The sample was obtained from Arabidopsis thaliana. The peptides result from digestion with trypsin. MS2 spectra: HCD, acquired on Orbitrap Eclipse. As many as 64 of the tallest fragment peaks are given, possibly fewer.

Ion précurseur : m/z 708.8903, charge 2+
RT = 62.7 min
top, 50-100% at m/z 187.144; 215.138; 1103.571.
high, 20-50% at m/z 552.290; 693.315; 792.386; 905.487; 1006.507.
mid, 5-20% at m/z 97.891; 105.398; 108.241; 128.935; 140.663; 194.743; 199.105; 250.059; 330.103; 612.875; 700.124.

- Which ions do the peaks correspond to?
  y6 at 693.315, y7 +V at 792.386, y8 +I at 905.487, y9 +T at 1006.507, y10 +P at 1103.571, y10++ at 552.290, b2 +TL at 215.138, a2 at 187.144

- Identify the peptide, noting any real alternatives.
  1) TLVPTIVSASWDK, confident

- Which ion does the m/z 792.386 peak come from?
  The ion at m/z 792.386 is y7, corresponding to the last 7 residues (VSASWDK), charge 1+.

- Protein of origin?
  Small ribosomal subunit protein RACK1y (RACK1B, Q9C4Z6), residues 161 to 173 (shared; other genes: 2).